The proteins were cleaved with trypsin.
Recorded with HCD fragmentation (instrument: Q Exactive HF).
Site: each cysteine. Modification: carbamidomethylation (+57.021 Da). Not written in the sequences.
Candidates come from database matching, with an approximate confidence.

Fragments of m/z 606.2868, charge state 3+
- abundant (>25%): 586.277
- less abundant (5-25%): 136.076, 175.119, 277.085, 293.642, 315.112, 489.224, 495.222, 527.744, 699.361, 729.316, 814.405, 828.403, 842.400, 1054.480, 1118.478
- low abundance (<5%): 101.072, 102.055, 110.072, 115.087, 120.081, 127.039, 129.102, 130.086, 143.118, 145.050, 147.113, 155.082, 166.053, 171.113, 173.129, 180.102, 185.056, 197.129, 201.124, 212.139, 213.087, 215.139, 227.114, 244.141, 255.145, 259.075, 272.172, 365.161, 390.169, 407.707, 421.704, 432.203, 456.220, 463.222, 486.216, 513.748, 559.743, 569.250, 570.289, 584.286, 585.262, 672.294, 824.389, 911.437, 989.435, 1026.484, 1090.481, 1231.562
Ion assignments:
mz,ion
175.12,y1 +R
272.17,y2 +P
432.20,y3 +C
489.22,y4 +G
586.28,y5 +P
293.64,y5^2+
699.36,y6 +L
828.40,y7 +E
244.14,b2 +SR
456.22,b4 +PD
585.26,b5 +Q[+0.9840]
672.29,b6 +S
729.32,b7 +G
365.16,b7^2+
842.40,b8 +L
421.70,b8^2+
989.44,b9 +M[+15.9949]
495.22,b9^2+
1118.48,b10 +E
559.74,b10^2+
1231.56,b11 +L
255.15,y2-NH3
569.25,y5-NH3
911.44,y8-CH4SO
227.11,b2-NH3
824.39,b8-H2O
486.22,b9-H2O^2+
1054.48,b10-CH4SO
814.41,a8
1090.48,a10
143.12,int(GL-CO)
155.08,int(PG)
171.11,int(GL)
213.09,int(PD)
259.08,int(M[+15.9949]E-H2O)
277.09,int(M[+15.9949]E)
315.11,int(PGC)
390.17,int(LM[+15.9949]E)
102.06,imm E
Assignment: SRPDQ[+0.9840]SGLM[+15.9949]ELPGCPR
Certainty: 98%
Alternatives: -
Error: +7.8 ppm; Explained intensity: 83%; Bonds covered: 13 of 15; Observed mass: 1815.839 Da